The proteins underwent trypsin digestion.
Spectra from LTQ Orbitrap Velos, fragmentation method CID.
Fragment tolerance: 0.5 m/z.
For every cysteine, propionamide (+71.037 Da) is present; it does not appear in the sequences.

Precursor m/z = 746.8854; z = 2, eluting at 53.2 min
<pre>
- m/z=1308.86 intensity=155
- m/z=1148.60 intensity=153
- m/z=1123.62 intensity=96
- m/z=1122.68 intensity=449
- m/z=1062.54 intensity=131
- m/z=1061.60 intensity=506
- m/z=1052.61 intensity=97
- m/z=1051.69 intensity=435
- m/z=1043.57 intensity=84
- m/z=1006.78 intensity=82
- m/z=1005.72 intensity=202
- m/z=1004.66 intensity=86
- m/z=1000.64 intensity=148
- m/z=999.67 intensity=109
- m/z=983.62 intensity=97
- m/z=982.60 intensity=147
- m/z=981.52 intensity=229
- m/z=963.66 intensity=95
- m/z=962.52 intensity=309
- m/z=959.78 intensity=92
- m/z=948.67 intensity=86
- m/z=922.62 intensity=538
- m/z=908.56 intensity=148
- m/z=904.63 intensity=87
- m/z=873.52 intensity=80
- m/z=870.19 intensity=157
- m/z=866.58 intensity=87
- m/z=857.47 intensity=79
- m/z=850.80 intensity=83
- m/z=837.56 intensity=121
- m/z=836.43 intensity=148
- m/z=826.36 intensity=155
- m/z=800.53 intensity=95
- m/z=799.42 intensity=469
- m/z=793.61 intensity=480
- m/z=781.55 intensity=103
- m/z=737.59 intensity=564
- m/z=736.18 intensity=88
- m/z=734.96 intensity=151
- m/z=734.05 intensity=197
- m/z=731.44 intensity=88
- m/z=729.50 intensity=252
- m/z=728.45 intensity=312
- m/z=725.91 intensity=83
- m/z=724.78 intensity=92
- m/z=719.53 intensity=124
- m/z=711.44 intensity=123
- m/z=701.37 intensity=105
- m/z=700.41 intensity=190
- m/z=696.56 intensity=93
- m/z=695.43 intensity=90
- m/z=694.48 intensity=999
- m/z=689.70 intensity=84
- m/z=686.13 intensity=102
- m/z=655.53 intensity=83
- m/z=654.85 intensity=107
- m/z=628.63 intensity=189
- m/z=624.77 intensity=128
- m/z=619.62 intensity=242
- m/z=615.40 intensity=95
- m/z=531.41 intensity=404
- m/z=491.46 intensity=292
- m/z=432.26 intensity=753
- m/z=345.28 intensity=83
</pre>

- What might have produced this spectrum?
  ALGEAEEVYVSLGR (99%)

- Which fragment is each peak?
  345.28 = y3 | 432.26 = y4 | 531.41 = y5 | 694.48 = y6 | 695.43 = y6 13C | 700.41 = b7 | 701.37 = b7 13C | 711.44 = y13 2+ | 737.59 = p-H2O 2+ | 781.55 = b8-H2O | 793.61 = y7 | 799.42 = b8 | 800.53 = b8 13C | 922.62 = y8 | 962.52 = b9 | 963.66 = b9 13C | 1043.57 = b10-H2O | 1051.69 = y9 | 1052.61 = y9 13C | 1061.60 = b10 | 1062.54 = b10 13C | 1122.68 = y10 | 1123.62 = y10 13C | 1148.60 = b11 | 1308.86 = y12

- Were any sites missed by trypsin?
  No site was missed.

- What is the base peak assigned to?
  The annotation at m/z 694.48 is y6, which stands for the last 6 residues (YVSLGR), charge 1+.

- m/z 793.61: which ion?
  The ion at m/z 793.61 is y7, corresponding to the last 7 residues (VYVSLGR), charge 1+.